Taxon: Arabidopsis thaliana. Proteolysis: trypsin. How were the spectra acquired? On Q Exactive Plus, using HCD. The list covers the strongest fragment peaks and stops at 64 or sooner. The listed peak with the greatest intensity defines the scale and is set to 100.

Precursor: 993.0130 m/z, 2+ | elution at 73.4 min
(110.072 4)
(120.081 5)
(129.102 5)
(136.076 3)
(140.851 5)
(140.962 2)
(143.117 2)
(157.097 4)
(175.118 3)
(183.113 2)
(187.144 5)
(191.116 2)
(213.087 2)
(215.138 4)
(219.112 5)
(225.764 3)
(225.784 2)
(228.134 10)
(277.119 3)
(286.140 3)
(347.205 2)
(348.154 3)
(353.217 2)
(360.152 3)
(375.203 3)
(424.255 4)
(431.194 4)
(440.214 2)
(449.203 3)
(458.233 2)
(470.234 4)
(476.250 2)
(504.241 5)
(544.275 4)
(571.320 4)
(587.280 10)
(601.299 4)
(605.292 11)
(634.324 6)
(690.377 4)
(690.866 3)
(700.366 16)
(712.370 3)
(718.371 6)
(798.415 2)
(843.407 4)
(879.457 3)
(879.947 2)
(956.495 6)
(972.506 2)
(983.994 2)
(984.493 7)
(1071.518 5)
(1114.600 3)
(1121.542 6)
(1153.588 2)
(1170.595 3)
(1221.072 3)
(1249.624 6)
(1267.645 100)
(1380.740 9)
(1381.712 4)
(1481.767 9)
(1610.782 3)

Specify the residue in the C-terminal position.
It is lysine (K).

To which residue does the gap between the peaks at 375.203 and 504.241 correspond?
Peak-to-peak difference 129.038; matches glutamate (E), residue mass 129.043.

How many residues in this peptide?
17 residues.

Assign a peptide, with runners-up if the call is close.
GVAFETIPVDLMK[+114.0429]GEHK
Conf.: 99%
Alternative assignments: -

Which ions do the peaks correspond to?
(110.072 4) imm H
(120.081 5) imm F
(129.102 5) a2
(136.076 3) ?
(140.851 5) ?
(140.962 2) ?
(143.117 2) ?
(157.097 4) b2
(175.118 3) ?
(183.113 2) ?
(187.144 5) internal-TI-CO
(191.116 2) internal-AF-CO
(213.087 2) ?
(215.138 4) internal-TI
(219.112 5) internal-AF
(225.764 3) ?
(225.784 2) ?
(228.134 10) b3
(277.119 3) internal-FE
(286.140 3) ?
(347.205 2) a4
(348.154 3) internal-AFE
(353.217 2) ?
(360.152 3) ?
(375.203 3) b4
(424.255 4) ?
(431.194 4) ?
(440.214 2) ?
(449.203 3) internal-AFET
(458.233 2) ?
(470.234 4) y4
(476.250 2) a5
(504.241 5) b5
(544.275 4) ?
(571.320 4) ?
(587.280 10) b6-H2O
(601.299 4) ?
(605.292 11) b6
(634.324 6) y10^2
(690.377 4) a7
(690.866 3) y11^2
(700.366 16) b7-H2O
(712.370 3) y5
(718.371 6) b7
(798.415 2) internal-PVDLMK[+114.0429]
(843.407 4) y6
(879.457 3) y14^2
(879.947 2) ?
(956.495 6) y7
(972.506 2) ?
(983.994 2) p-H2O^2
(984.493 7) p-NH3^2
(1071.518 5) y8
(1114.600 3) ?
(1121.542 6) ?
(1153.588 2) ?
(1170.595 3) y9
(1221.072 3) ?
(1249.624 6) y10-H2O
(1267.645 100) y10
(1380.740 9) y11
(1381.712 4) ?
(1481.767 9) y12
(1610.782 3) ?